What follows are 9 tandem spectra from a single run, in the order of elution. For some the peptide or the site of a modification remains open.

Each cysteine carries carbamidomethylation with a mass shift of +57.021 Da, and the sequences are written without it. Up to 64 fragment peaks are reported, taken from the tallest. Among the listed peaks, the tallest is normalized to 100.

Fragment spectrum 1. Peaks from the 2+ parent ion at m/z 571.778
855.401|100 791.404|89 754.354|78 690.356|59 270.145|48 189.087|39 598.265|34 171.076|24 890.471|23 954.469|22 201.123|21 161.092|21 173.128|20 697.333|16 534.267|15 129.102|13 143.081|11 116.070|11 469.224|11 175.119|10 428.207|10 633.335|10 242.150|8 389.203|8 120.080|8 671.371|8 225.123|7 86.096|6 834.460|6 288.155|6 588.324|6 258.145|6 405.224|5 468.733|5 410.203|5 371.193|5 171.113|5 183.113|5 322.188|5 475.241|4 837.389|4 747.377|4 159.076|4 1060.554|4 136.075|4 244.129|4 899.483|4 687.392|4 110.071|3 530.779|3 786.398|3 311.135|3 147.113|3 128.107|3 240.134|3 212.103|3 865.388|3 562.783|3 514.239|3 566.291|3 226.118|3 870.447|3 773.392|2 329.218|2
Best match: STVTGVEM(ox)FR (99%)
Cleavages seen: 8 of 9; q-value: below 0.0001
Labelled peaks: imm F at 120.080; internal-TG at 159.076; a2 at 161.092; b2-H2O at 171.076; internal-TV-CO at 173.128; y1 at 175.119; internal-TV-H2O at 183.113; b2 at 189.087; internal-TV at 201.123; internal-VTG-H2O at 240.134; internal-VTG at 258.145; b3-H2O at 270.145; b3 at 288.155; y2 at 322.188; b4-H2O at 371.193; b4 at 389.203; y3-CH4SO at 405.224; y7++ at 428.207; y8-H2O++ at 468.733; y3 at 469.224; y4-CH4SO at 534.267; y4 at 598.265; y5-CH4SO at 633.335; y6-CH4SO at 690.356; y5 at 697.333; y6 at 754.354; y7-CH4SO at 791.404; y7-H2O at 837.389; y7 at 855.401; y8-CH4SO at 890.471; y8 at 954.469
Apparently also in the isolation window: QEGKPNPEFVLHYR (3+, m/z 571.96): y3 at 475.241; y4 at 588.324; y5 at 687.392; y6 at 834.460; y8 at 1060.554

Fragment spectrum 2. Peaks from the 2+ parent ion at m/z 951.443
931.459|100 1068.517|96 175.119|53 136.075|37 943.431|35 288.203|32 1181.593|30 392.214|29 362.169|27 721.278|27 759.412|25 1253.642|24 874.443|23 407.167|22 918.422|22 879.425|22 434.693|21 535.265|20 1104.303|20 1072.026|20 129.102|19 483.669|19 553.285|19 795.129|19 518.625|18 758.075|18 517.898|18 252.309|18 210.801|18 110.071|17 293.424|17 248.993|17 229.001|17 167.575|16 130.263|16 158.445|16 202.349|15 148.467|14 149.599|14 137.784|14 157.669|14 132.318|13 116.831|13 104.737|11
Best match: DGYNAEALHGDLSQQQR (90%)
Cleavages seen: 6 of 16; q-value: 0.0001
Labelled peaks: imm H at 110.071; imm Y at 136.075; y1 at 175.119; b7 at 721.278; y6 at 759.412; y7 at 874.443; y8 at 931.459; y9 at 1068.517; y10 at 1181.593

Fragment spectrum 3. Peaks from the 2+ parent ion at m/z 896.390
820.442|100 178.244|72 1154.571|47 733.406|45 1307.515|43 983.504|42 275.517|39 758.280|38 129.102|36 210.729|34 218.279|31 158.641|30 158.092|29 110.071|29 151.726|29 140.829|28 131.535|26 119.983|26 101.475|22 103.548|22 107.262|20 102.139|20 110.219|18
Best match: KQGGNSAGGSGGSGGGGHEHP (60%)
Labelled peaks: imm H at 110.071; y16 at 1307.515

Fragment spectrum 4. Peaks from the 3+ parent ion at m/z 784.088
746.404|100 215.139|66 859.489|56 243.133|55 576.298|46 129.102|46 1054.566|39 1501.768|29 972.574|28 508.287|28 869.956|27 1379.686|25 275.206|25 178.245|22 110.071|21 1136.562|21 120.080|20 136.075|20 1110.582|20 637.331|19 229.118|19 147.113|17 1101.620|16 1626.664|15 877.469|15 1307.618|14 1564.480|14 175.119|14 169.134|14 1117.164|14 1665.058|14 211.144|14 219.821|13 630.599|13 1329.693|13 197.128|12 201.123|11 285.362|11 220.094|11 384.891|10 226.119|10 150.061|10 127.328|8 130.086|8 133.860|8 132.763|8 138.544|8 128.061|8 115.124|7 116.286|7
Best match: IETGVIHVGDEVELLGLGEDKK (90%)
Cleavages seen: 9 of 21; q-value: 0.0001
Labelled peaks: imm H at 110.071; y1-H2O at 129.102; y1-NH3 at 130.086; y1 at 147.113; internal-EV-CO at 201.123; a2 at 215.139; internal-EV at 229.118; b2 at 243.133; y2 at 275.206; y5 at 576.298; y7 at 746.404; y8 at 859.489; y9 at 972.574; y20++ at 1054.566; y10 at 1101.620; y21-NH3++ at 1110.582; y14 at 1501.768

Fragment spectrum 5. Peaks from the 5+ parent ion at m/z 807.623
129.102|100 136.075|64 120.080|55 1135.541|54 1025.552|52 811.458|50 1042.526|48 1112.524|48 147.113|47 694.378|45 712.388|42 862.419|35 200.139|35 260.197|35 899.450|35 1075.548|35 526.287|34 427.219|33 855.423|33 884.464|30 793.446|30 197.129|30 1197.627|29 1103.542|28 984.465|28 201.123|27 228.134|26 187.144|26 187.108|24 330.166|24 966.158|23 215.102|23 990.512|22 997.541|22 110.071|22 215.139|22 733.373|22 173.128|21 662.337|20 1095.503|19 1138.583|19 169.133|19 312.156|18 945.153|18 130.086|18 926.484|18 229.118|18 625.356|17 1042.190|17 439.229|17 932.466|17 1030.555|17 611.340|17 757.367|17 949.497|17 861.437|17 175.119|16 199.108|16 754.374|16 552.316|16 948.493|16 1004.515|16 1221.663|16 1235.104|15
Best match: VPTLDVSVVDLTVNLAKPAKYEEICAAM(ox)KEASEGELK (99%)
Cleavages seen: 19 of 36; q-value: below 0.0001
Labelled peaks: y1-H2O at 129.102; y1-NH3 at 130.086; imm Y at 136.075; y1 at 147.113; a2 at 169.133; internal-TV-CO at 173.128; internal-VS at 187.108; internal-TL-CO at 187.144; b2 at 197.129; internal-PT at 199.108; internal-AK at 200.139; internal-TV at 201.123; internal-DV at 215.102; internal-TL at 215.139; internal-NL at 228.134; internal-LD at 229.118; y2 at 260.197; internal-TLD-H2O at 312.156; internal-TLD at 330.166; internal-PTLD at 427.219; b5 at 526.287; b6 at 625.356; y6 at 662.337; b7-H2O at 694.378; b7 at 712.388; y7 at 733.373; y20+++ at 757.367; b8-H2O at 793.446; b8 at 811.458; y23+++ at 861.437; y8 at 862.419; y24+++ at 899.450; y25+++ at 932.466; y26+++ at 966.158; y9 at 990.512; b10 at 1025.552; y28+++ at 1042.190; y28+++ 13C at 1042.526; y20-CH4SO++ at 1103.542; y20++ at 1135.541; b12-H2O at 1221.663; y22++ at 1235.104

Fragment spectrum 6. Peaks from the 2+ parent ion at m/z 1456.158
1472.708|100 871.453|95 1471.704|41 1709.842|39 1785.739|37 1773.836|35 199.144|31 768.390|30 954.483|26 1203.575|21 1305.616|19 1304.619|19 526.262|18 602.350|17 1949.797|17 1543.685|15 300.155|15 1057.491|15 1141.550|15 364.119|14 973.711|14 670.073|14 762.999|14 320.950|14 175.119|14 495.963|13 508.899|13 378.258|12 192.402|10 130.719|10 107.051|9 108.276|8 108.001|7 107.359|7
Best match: TM(ox)DCTGEITLPEGIEM(ox)VMPGDNVEIK (35%) or TM(ox)DCTGEITLPEGIEMVM(ox)PGDNVEIK (25%)
Labelled peaks, assuming the first: internal-GEI at 300.155; b3 at 364.119; y5 at 602.350; y8 at 871.453; y13-H2O at 1472.708; y16-CH4SO at 1709.842; y16 at 1773.836

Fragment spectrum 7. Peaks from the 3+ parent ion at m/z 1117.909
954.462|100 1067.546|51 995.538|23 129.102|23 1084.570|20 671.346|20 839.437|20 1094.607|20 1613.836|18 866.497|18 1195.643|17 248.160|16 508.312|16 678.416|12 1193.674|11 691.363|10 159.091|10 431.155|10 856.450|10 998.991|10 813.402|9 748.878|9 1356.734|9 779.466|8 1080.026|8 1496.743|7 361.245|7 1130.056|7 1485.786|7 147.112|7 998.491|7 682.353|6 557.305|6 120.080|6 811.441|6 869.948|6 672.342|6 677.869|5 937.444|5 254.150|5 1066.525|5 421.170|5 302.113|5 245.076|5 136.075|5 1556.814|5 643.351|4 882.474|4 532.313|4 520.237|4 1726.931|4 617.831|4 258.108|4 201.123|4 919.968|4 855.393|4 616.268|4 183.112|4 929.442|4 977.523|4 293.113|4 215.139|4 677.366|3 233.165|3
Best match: VTAERNPADLKWDEIGAEYVVESTGLFLTK (99%)
Cleavages seen: 24 of 29; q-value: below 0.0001
Labelled peaks: imm F at 120.080; y1-H2O at 129.102; imm Y at 136.075; y1 at 147.112; imm W at 159.091; b2-H2O at 183.112; b2 at 201.123; internal-LT at 215.139; internal-DE at 245.076; y2 at 248.160; b3-H2O at 254.150; internal-GAE at 258.108; internal-EY at 293.113; internal-WD at 302.113; y3 at 361.245; internal-GAEY at 421.170; internal-WDE at 431.155; y4 at 508.312; b5 at 557.305; a6 at 643.351; b6 at 671.346; y6 at 678.416; b12-H2O++ at 682.353; b12++ at 691.363; b13++ at 748.878; y7 at 779.466; a8 at 811.441; b14++ at 813.402; b8 at 839.437; y8 at 866.497; b15++ at 869.948; y17-NH3++ at 919.968; b9-NH3 at 937.444; b9 at 954.462; y9-H2O at 977.523; y9 at 995.538; b18++ at 998.491; b18++ 13C at 998.991; b10 at 1067.546; b19++ at 1080.026; y10 at 1094.607; y11 at 1193.674; b11 at 1195.643; y12 at 1356.734; y13 at 1485.786; b13 at 1496.743; y14 at 1556.814; y15 at 1613.836; y16 at 1726.931

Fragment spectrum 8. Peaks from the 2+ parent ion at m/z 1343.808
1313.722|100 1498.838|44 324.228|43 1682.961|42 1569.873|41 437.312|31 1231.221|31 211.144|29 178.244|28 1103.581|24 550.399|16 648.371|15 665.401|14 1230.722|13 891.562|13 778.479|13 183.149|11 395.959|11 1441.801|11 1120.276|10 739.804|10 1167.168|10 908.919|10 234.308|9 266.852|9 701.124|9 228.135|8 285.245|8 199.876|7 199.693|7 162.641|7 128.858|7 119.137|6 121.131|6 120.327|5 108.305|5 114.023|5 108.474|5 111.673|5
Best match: LIPLIINNILAGKPLPVYGEGLNVR (90%)
Cleavages seen: 10 of 24; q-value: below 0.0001
Labelled peaks: internal-IP-CO at 183.149; internal-IP at 211.144; internal-IN at 228.135; b3 at 324.228; b4 at 437.312; b5 at 550.399; internal-PLIINN at 665.401; b8 at 891.562; y10 at 1103.581; y23++ at 1230.722; y23++ 13C at 1231.221; y12 at 1313.722; y14 at 1498.838; y15 at 1569.873; y16 at 1682.961

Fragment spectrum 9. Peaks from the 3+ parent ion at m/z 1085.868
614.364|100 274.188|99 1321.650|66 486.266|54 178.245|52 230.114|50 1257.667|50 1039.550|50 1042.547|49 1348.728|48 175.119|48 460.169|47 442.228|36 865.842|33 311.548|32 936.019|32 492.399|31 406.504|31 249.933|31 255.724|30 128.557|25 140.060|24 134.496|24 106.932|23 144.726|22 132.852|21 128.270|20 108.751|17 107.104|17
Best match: TQDDFLM(ox)ENIDVIVATIAFGM(ox)GIDKPDVR (90%)
Cleavages seen: 7 of 28; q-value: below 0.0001
Labelled peaks: y1 at 175.119; b2 at 230.114; y2 at 274.188; internal-NIDV at 442.228; b4 at 460.169; y4 at 486.266; y5 at 614.364; y10-CH4SO at 1039.550; y12-CH4SO at 1257.667; y12 at 1321.650

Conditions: The sample was taken from Prevotella intermedia ATCC 25611 = DSM 20706. The study characterises C-terminal glycosylation and signal cleavage of type IX secretion system cargo proteins in Prevotella intermedia, which carry short or long C-terminal signal domains. Membrane and outer membrane vesicle fractions were partially deglycosylated, separated by SDS-PAGE into gel segments and analysed by LC-MS/MS; culture fluid proteins below 10 kDa were analysed to locate cleavage sites. Conditions of this sample: strain: ATCC 25611; medium: brain-heart infusion and tryptic soy broth with hemin, vitamin K and cysteine; time: 24 h growth. Enzymatic digestion was performed using trypsin. The instrument in this experiment was Orbitrap Fusion Lumos.